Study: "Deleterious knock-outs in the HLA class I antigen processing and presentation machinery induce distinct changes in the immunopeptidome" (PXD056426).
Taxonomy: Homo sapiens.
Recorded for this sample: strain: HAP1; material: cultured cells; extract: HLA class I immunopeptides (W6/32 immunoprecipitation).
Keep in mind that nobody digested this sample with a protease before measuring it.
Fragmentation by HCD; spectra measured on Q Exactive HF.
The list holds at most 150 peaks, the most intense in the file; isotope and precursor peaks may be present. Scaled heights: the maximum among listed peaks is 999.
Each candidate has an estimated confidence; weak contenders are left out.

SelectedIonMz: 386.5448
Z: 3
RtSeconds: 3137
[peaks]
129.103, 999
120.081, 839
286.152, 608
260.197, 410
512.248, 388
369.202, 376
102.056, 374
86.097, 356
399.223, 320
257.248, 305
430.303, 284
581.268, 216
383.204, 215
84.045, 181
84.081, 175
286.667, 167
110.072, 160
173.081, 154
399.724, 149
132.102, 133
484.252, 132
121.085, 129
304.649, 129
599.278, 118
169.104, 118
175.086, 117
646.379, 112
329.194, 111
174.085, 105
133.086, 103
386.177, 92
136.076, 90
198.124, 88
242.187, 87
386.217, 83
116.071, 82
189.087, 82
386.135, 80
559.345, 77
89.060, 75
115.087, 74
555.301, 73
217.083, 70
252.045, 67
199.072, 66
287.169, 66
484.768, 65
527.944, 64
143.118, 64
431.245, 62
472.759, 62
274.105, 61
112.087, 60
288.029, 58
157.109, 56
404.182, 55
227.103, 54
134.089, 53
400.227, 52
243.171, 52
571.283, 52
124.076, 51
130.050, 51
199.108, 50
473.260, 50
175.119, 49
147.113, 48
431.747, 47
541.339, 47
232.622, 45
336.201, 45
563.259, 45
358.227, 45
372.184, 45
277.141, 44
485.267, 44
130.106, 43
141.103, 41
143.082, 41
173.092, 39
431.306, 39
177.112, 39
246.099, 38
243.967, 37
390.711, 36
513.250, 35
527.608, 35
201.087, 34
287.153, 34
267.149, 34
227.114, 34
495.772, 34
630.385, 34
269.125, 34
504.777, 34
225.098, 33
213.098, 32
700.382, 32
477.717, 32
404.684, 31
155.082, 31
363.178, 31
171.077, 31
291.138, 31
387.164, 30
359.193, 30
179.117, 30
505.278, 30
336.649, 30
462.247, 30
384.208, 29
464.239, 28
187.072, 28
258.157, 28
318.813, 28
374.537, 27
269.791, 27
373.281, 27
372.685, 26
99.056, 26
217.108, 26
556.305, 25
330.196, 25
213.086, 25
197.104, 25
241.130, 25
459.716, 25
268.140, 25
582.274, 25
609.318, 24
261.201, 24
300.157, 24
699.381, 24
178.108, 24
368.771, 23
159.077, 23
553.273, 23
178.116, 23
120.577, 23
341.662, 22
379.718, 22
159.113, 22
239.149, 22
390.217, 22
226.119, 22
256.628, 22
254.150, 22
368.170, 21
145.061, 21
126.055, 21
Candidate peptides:
- REPESEGIKL	very strong
Calculated mass: 1156.6088 Da
Peak assignments: E-18 immonium (84.05); K-17 immonium (84.08); L/I immonium (86.10); E immonium (102.06); R-17 immonium (112.09); y1 (132.10); y2-18 (242.19); y2-17 (243.17); b4^2 (256.63); a2 (258.16); y2 (260.20); y2 M+1 (261.20); b2-18 (268.14); b2-17 (269.13); internal-SEG (274.11); b2 (286.15); b2 M+1 (287.15); b5-18^2 (291.14); internal-EGI (300.16); y3 (373.28); b3 (383.20); b3 M+1 (384.21); y4 (430.30); y4 M+1 (431.31); a4 (484.25); b4 (512.25); b4 M+1 (513.25); y5-18 (541.34); y5 (559.35); a5 (571.28); b5-18 (581.27); b5-18 M+1 (582.27); b5 (599.28); y6 (646.38)